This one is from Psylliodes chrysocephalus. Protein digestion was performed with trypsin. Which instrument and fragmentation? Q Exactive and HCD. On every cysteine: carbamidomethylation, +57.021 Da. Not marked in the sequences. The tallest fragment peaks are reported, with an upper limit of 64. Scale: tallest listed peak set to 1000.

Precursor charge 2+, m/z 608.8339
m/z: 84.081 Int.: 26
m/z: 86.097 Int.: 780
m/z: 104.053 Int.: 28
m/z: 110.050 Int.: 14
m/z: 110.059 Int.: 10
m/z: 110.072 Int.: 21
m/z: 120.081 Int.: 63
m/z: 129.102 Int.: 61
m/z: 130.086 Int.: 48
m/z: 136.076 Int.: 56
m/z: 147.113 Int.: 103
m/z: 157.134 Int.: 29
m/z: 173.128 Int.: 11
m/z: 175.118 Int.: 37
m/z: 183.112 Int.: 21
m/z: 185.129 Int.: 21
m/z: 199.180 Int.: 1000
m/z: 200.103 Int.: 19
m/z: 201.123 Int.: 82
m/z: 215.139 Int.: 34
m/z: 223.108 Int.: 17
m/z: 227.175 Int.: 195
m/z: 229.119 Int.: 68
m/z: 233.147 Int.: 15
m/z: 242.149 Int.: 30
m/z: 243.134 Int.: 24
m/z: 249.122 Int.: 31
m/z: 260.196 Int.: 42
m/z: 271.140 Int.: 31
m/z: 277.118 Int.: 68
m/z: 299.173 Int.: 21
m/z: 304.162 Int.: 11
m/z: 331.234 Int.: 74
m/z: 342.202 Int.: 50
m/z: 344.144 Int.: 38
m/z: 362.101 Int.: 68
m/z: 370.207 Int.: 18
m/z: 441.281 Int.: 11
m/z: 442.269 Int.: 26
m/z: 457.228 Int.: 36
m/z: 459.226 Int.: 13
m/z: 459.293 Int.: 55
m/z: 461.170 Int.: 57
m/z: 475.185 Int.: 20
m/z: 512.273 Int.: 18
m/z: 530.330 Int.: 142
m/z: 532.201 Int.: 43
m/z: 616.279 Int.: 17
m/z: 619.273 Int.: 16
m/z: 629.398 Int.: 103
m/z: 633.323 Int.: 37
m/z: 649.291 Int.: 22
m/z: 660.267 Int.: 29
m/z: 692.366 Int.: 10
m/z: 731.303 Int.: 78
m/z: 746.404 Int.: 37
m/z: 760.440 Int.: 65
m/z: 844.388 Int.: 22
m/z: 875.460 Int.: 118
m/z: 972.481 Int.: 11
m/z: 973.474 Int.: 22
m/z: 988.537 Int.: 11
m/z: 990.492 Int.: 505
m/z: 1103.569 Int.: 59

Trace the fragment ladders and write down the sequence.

The neutral mass is 1215.653 Da for the 2+ precursor at m/z 608.8339.

Beginning at water plus a proton (19.018), read the y ions from the C-terminus:
y1 147.113: +128.095 = K
y2 260.196: +113.083 = L/I
y3 331.234: +71.038 = A
y4 459.293: +128.059 = Q
y5 530.330: +71.037 = A
y6 629.398: +99.068 = V
y7 760.440: +131.042 = M
y8 875.460: +115.020 = D
y9 990.492: +115.032 = D
y10 1103.569: +113.077 = L/I
Gap between the last y ion and the whole peptide (MH+): 113.09 = L/I

b ladder as read from the N-terminus, with a proton (1.007) as the base:
b2 227.175: +226.168 = tentatively L/I + L/I
b3 342.202: +115.027 = D
b4 457.228: +115.026 = D

LIDDMVAQAIK, calculated mass 1215.653 Da, is the peptide that was matched. Note that the steps do not separate L from I.

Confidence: very high
Fragment annotation: 147.113: y1, 260.196: y2, 331.234: y3, 459.293: y4, 530.330: y5, 629.398: y6, 760.440: y7, 875.460: y8, 990.492: y9, 1103.569: y10, 227.175: b2, 342.202: b3, 457.228: b4, 129.102: y1-H2O, 130.086: y1-NH3, 441.281: y4-H2O, 442.269: y4-NH3, 972.481: y9-H2O, 973.474: y9-NH3, 199.180: a2, 157.134: int. AI-CO, 185.129: int. AI, 200.103: int. AQ, 201.123: int. ID-CO, 229.119: int. ID, 271.140: int. AQA, 299.173: int. VAQ, 344.144: int. IDD, 362.101: int. DDM, 370.207: int. VAQA, 461.170: int. DDMV, 475.185: int. IDDM, 84.081: imm K-NH3, 86.097: imm L/I, 104.053: imm M